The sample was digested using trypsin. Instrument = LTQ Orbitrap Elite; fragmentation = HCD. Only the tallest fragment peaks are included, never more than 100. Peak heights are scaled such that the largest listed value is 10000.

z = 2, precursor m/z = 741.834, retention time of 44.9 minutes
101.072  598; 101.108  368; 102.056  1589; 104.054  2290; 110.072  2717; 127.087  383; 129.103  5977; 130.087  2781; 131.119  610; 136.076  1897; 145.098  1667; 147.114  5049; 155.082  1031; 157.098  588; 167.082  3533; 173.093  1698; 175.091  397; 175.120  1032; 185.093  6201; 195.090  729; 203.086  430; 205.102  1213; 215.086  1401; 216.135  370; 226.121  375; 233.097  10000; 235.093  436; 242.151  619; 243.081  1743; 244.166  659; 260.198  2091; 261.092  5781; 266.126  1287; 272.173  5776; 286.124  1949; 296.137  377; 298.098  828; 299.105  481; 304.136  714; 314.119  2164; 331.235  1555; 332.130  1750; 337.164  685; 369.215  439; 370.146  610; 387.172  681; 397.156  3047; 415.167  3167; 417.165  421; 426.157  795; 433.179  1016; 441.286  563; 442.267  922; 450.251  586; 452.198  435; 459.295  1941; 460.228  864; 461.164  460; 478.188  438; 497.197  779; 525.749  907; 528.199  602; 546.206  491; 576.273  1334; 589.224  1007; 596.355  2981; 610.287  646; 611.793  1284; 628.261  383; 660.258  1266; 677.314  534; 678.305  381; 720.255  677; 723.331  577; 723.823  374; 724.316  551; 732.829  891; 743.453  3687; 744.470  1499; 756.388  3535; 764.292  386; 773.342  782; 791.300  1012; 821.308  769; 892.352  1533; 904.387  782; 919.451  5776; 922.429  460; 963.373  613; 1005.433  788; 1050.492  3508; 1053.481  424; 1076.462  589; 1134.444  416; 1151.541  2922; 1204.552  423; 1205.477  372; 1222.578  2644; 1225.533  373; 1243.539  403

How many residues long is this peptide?
Length: 12 residues.

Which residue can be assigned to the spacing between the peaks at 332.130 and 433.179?
The separation is 101.049, consistent with threonine (T) at residue mass 101.048.

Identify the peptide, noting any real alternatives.
1. EMATMYC[+57.0215]HQALK (almost certain, 99%)

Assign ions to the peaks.
101.072 (imm Q); 101.108 (imm K); 102.056 (a_1+); 104.054 (imm M); 110.072 (imm H); 129.103 (y_1-H2O+); 130.087 (y_1-NH3+); 136.076 (imm Y); 145.098 (internal-AT-CO); 147.114 (y_1+); 155.082 (internal-AT-H2O); 173.093 (internal-AT); 175.091 (internal-MA-CO); 203.086 (internal-MA); 233.097 (a_2+); 243.081 (b_2-H2O+); 260.198 (y_2+); 261.092 (b_2+); 266.126 (internal-HQ); 298.098 (internal-C[+57.0215]H); 304.136 (a_3+); 314.119 (b_3-H2O+); 331.235 (y_3+); 332.130 (b_3+); 337.164 (internal-HQA); 415.167 (b_4-H2O+); 426.157 (internal-C[+57.0215]HQ); 433.179 (b_4+); 441.286 (y_4-H2O+); 442.267 (y_4-NH3+); 450.251 (internal-HQAL); 459.295 (y_4+); 460.228 (y_7++); 461.164 (internal-YC[+57.0215]H); 497.197 (internal-C[+57.0215]HQA); 525.749 (y_8++); 546.206 (b_5-H2O+); 576.273 (y_9++); 589.224 (internal-YC[+57.0215]HQ); 596.355 (y_5+); 611.793 (y_10++); 677.314 (y_11++); 732.829 (p-H2O++); 756.388 (y_6+); 919.451 (y_7+); 1050.492 (y_8+); 1151.541 (y_9+); 1222.578 (y_10+)